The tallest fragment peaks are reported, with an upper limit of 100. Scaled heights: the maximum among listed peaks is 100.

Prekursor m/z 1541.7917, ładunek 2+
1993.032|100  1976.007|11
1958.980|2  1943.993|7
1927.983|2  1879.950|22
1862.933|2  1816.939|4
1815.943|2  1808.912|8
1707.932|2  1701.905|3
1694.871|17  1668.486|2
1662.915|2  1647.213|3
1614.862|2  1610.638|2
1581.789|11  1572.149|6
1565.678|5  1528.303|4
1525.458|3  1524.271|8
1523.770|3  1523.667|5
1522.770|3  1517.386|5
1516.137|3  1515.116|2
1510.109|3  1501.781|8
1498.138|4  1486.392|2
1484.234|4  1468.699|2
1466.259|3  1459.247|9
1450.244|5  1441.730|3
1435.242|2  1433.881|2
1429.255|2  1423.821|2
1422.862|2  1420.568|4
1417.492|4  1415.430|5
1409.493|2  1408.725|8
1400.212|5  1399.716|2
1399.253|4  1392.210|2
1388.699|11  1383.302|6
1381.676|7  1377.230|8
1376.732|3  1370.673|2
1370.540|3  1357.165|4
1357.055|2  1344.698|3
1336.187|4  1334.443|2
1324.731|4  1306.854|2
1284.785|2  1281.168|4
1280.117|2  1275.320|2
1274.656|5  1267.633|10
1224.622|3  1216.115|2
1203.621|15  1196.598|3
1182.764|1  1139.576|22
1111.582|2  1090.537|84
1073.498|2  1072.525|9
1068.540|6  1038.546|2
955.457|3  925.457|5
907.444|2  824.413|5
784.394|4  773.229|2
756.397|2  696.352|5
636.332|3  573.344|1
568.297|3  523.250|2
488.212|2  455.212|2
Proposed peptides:
1) TNDRPSIGNLAGANSLLNALPEEVIQQTF: firm, 99%
Formula: C133H216N38O46
Calculated mass: 3081.5731 Da
Error: -1.4 ppm
Share of listed intensity explained: 72%
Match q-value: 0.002
Precursor neutral mass: 3081.569 Da
Residues whose order the peaks leave open: T1-D3, R4-I7, G8-N9, P21-V24
Fragment ions:
- 455.212: int PEEV
- 523.250: y4
- 568.297: int PEEVI
- 636.332: y5
- 696.352: int PEEVIQ
- 756.397: a7
- 784.394: b7
- 955.457: b9
- 1068.540: b10
- 1072.525: y9-H2O
- 1090.537: y9
- 1111.582: a11
- 1139.576: b11
- 1196.598: b12
- 1203.621: y10
- 1267.633: b13
- 1274.656: y11
- 1336.187: b26-NH3^2+
- 1344.698: b26^2+
- 1376.732: y26^2+
- 1377.230: y26^2+ isotope
- 1381.676: b14
- 1388.699: y12
- 1399.716: b27-H2O^2+
- 1400.212: b27-NH3^2+
- 1408.725: b27^2+
- 1450.244: b28-H2O^2+
- 1459.247: b28^2+
- 1468.699: b15
- 1501.781: y13
- 1581.789: b16
- 1614.862: y14
- 1694.871: b17
- 1701.905: y15
- 1808.912: b18
- 1815.943: y16
- 1816.939: y16 isotope
- 1862.933: b19-NH3
- 1879.950: b19
- 1943.993: y18
- 1976.007: b20-NH3
- 1993.032: b20

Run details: The protease used was trypsin. Data were collected with CID fragmentation on LTQ Orbitrap.